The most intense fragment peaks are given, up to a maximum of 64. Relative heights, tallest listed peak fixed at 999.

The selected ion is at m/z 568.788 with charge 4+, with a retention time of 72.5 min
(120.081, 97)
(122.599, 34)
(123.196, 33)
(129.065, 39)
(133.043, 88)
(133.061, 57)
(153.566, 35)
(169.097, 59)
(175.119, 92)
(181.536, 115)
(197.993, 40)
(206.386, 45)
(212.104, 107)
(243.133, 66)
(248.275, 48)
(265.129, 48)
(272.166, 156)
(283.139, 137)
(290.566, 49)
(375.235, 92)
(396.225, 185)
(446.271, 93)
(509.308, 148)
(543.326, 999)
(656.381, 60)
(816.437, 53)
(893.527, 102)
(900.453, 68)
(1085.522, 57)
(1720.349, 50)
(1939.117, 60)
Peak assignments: y1+ +R 175.119; y3+ +TV 375.235; y4+ +A 446.271; y5+ +P 543.326; y5++ 272.166; y7+ +C[Carbamidomethyl]I 816.437; b2+ +NP 212.104; b3+ +A 283.139; b4+ +I 396.225; b5+ +I 509.308; b6+ +F 656.381; b8+ +ED 900.453; b10+ +AN 1085.522; b3-H2O+ 265.129; int(PA) 169.097; int(LE) 243.133; F immonium 120.081; C(cam) immonium 133.043
Interpretation: NPAIIFEDANLEEC[Carbamidomethyl]IPATVR
Conf.: confident
Modifications: carbamidomethylation on C14 | Elemental formula: C99H158N26O33S | Monoisotopic mass: 2271.1205 Da | Share of listed intensity explained: 79% | Bonds covered: 12 of 19 | Residues the ladder does not order: N1-P2, E7-D8, A9-N10, L11-E13, C14-I15, T18-V19

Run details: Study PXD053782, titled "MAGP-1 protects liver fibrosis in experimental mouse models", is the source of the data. Organism(s): Mus musculus. The sample: material: liver extracellular matrix scaffold; genotype: wild type (Mfap2+/+ littermate); treatment: carbon tetrachloride (CCl4) injection; time: 8 weeks of CCl4; extract: decellularized insoluble matrix, in-solution digest. Protease used: trypsin. Mass spectrometer: LTQ Orbitrap Elite. Fragmentation method: HCD.